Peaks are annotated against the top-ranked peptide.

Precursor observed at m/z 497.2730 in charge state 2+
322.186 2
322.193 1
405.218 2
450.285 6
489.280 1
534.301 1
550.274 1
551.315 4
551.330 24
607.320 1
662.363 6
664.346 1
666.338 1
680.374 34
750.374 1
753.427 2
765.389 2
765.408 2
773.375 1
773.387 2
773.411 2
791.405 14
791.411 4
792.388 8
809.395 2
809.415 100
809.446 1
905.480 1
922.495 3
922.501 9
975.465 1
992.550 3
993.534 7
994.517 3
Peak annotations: 809.415 y6; 680.374 y5; 551.330 y4; 791.405 y6-18; 922.501 y7; 792.388 y6-17; 993.534 precursor; 450.285 y3; 662.363 y5-18; 405.218 y6^2; 322.186 y2; 905.480 y7-17; 534.301 y4-17
Candidate: AIEQ[+0.9840]TKFR (0.99)
Calculated monoisotopic mass: 992.5291 Da; Mass error: +2.4 ppm; Cleavages seen: 6 of 7; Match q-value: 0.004; Measured neutral mass: 992.531 Da

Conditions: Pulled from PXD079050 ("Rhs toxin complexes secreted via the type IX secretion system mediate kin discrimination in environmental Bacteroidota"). Biological source: Chryseobacterium nematophagum. Experimental condition: material: culture supernatant (secreted proteins); time: overnight culture; extract: TCA precipitation. Digestion was done with trypsin. The mass spectrometer used for acquisition was timsTOF HT.